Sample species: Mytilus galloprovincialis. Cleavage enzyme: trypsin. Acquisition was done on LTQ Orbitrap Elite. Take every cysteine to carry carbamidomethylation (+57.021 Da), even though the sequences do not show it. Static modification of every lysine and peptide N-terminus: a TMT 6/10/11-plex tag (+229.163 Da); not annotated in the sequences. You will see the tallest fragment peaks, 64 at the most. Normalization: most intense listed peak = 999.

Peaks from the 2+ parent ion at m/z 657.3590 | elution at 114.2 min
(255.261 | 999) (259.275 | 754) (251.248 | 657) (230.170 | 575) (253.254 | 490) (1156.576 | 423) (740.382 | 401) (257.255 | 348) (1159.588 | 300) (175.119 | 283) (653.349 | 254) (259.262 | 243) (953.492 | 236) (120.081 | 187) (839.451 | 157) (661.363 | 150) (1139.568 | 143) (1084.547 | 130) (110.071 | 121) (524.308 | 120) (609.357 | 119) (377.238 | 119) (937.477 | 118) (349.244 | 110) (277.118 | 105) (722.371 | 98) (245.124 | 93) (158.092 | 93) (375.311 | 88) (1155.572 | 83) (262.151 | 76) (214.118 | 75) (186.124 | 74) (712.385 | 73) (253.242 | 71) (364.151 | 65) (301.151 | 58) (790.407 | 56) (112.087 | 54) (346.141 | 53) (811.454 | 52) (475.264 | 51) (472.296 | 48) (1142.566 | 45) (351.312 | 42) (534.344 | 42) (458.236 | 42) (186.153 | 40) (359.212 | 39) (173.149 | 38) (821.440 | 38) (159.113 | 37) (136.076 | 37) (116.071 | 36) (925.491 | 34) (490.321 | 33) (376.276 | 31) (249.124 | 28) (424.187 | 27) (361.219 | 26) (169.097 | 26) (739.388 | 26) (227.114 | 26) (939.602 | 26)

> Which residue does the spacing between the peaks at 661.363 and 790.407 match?
The gap equals 129.044 and corresponds to glutamate (E), which has a residue mass of 129.043.

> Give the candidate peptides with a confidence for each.
FFESVNVSR
Est. probability: 99%

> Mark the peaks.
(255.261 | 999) [none] (259.275 | 754) [none] (251.248 | 657) [none] (230.170 | 575) [cleaved tag] (253.254 | 490) [none] (1156.576 | 423) [none] (740.382 | 401) [b(4)] (257.255 | 348) [none] (1159.588 | 300) [none] (175.119 | 283) [y(1)] (653.349 | 254) [b(3)] (259.262 | 243) [none] (953.492 | 236) [b(6)] (120.081 | 187) [imm(F)] (839.451 | 157) [b(5)] (661.363 | 150) [y(6)] (1139.568 | 143) [none] (1084.547 | 130) [none] (110.071 | 121) [none] (524.308 | 120) [b(2)] (609.357 | 119) [none] (377.238 | 119) [b(1)] (937.477 | 118) [y(8)] (349.244 | 110) [a(1)] (277.118 | 105) [none] (722.371 | 98) [b(4)-18] (245.124 | 93) [y(2)-17] (158.092 | 93) [y(1)-17] (375.311 | 88) [none] (1155.572 | 83) [none] (262.151 | 76) [y(2)] (214.118 | 75) [none] (186.124 | 74) [none] (712.385 | 73) [a(4)] (253.242 | 71) [none] (364.151 | 65) [internal-FES] (301.151 | 58) [internal-SVN] (790.407 | 56) [y(7)] (112.087 | 54) [imm(R-17)] (346.141 | 53) [internal-FES-18] (811.454 | 52) [a(5)] (475.264 | 51) [y(4)] (472.296 | 48) [none] (1142.566 | 45) [none] (351.312 | 42) [none] (534.344 | 42) [none] (458.236 | 42) [y(4)-17] (186.153 | 40) [none] (359.212 | 39) [none] (173.149 | 38) [none] (821.440 | 38) [b(5)-18] (159.113 | 37) [none] (136.076 | 37) [none] (116.071 | 36) [none] (925.491 | 34) [none] (490.321 | 33) [none] (376.276 | 31) [none] (249.124 | 28) [none] (424.187 | 27) [none] (361.219 | 26) [y(3)] (169.097 | 26) [none] (739.388 | 26) [none] (227.114 | 26) [none] (939.602 | 26) [none]

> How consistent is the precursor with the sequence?
The mass error is +4.3 ppm, as the calculated m/z is 657.3562.

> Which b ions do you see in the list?
b1, b2, b3, b4, b5 and b6.

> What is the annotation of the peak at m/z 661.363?
m/z: 661.363 | Ion: y(6) | Description: the last 6 residues (SVNVSR), charge 1+